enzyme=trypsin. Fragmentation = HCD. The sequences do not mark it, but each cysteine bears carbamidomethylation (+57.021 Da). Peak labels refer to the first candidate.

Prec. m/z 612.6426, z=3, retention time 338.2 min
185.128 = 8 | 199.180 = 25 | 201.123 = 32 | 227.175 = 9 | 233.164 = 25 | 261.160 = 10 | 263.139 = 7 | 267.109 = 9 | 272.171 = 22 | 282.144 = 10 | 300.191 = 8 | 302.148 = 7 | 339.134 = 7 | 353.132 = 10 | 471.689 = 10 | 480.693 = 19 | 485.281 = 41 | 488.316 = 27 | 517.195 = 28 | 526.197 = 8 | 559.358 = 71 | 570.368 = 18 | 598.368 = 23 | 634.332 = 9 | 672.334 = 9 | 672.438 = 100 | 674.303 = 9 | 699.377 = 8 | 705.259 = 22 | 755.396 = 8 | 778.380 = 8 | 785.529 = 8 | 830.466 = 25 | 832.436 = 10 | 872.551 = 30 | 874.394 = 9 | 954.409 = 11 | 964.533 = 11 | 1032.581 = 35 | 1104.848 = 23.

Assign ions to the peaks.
[(488.32, "y4"), (559.36, "y5 +A"), (672.44, "y6 +L"), (785.53, "y7 +I"), (872.55, "y8 +S"), (1032.58, "y9 +C"), (699.38, "y12 2+ +EHV"), (832.44, "y14 2+ +HE"), (705.26, "b5"), (353.13, "b5 2+"), (526.20, "b8 2+ +VCS"), (755.40, "y13-NH3 2+"), (517.20, "b8-H2O 2+"), (185.13, "internal LA"), (199.18, "internal IL-CO"), (201.12, "internal SI"), (227.18, "internal IL"), (267.11, "internal HE")]

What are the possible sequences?
* [Carbamyl]-EHEEHVCSILASLLR, probability 0.99

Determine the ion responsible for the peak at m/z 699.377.
m/z 699.377 = y12 2+; the last 12 residues (EHVCSILASLLR), charge 2+.